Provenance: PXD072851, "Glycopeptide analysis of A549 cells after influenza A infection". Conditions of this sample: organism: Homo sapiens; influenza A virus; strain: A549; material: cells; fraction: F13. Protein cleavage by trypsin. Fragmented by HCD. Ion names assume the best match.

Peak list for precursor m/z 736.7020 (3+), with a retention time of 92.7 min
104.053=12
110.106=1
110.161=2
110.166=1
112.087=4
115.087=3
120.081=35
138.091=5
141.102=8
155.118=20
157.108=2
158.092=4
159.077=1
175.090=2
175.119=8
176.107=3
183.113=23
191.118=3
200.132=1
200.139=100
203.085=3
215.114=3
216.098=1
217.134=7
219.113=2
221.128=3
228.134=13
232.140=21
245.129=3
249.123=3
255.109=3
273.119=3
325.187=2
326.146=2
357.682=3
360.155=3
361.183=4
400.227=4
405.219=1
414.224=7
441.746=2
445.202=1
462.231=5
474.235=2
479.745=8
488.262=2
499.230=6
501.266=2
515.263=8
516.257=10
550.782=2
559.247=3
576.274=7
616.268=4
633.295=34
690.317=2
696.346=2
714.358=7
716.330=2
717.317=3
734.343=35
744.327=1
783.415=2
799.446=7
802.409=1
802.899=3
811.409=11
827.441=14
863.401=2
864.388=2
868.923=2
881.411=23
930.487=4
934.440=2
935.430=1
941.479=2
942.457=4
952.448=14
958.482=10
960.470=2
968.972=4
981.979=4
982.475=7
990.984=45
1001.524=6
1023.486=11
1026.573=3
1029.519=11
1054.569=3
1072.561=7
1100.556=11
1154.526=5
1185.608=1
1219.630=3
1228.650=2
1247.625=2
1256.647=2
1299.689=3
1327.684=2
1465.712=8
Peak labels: [(104.053, "Imm-M"), (112.087, "Imm-R-NH3"), (120.081, "Imm-F"), (157.108, "y(1)-H2O"), (158.092, "y(1)-NH3"), (159.077, "int TG"), (175.090, "int MA-CO"), (175.119, "y(1)"), (191.118, "int AF-CO"), (200.139, "a(2)"), (203.085, "int MA"), (215.114, "y(2)-NH3"), (216.098, "int NT"), (217.134, "int PF-CO"), (219.113, "int AF"), (221.128, "int FT-CO"), (228.134, "b(2)"), (232.140, "y(2)"), (245.129, "int PF"), (249.123, "int FT"), (255.109, "int TGN-H2O"), (273.119, "int TGN"), (325.187, "b(3)"), (360.155, "int PFD"), (361.183, "y(3)"), (445.202, "y(4)-NH3"), (462.231, "y(4)"), (516.257, "int PFDR"), (559.247, "y(5)-NH3"), (576.274, "y(5)"), (616.268, "y(6)-NH3"), (633.295, "y(6)"), (714.358, "int PFDRPT"), (716.330, "y(7)-H2O"), (717.317, "y(7)-NH3"), (734.343, "y(7)"), (802.409, "y(15)-H2O²⁺"), (802.899, "y(15)-NH3²⁺"), (811.409, "y(15)²⁺"), (863.401, "y(8)-H2O"), (864.388, "y(8)-NH3"), (868.923, "y(16)²⁺"), (881.411, "y(8)"), (934.440, "y(9)-H2O"), (935.430, "y(9)-NH3"), (941.479, "b(8)"), (942.457, "y(17)²⁺"), (952.448, "y(9)"), (981.979, "y(18)-H2O²⁺"), (982.475, "y(18)-NH3²⁺"), (990.984, "y(18)²⁺"), (1023.486, "y(10)"), (1026.573, "a(9)"), (1054.569, "b(9)"), (1154.526, "y(11)"), (1185.608, "b(10)"), (1228.650, "a(11)"), (1256.647, "b(11)"), (1299.689, "a(12)"), (1327.684, "b(12)"), (1465.712, "y(14)")]
Likeliest peptide: NLPFDRPTIMAAFTGNTEGR (confidence 99%)
PTMs: none; Molecular formula: C96H150N28O30S; Precursor mass error: +2.2 ppm; Source protein: Nucleoprotein (NP, A0A516TQ93); Protein positions: 417-436